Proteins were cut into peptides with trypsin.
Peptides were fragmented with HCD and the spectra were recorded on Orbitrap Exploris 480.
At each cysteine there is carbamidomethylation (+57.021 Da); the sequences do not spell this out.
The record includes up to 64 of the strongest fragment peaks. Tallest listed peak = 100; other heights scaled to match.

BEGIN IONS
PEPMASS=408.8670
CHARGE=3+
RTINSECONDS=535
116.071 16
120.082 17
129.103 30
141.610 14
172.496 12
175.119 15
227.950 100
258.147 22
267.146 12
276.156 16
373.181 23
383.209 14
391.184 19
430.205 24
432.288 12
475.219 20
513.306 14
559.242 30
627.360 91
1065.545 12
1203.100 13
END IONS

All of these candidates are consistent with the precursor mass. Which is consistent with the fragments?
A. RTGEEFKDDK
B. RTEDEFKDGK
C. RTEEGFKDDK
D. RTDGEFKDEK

Selected: D, RTDGEFKDEK. Compare the matched b and y ions: 1 for A, 0 for B, 0 for C and 6 for D.

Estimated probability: 0.99
Fragment ions: {"120.082": "F immonium", "129.103": "y(1)-H2O", "258.147": "y(2)-H2O", "276.156": "y(2)", "373.181": "b(3)", "391.184": "y(3)", "430.205": "b(4)", "475.219": "b(8) 2+", "559.242": "b(5)"}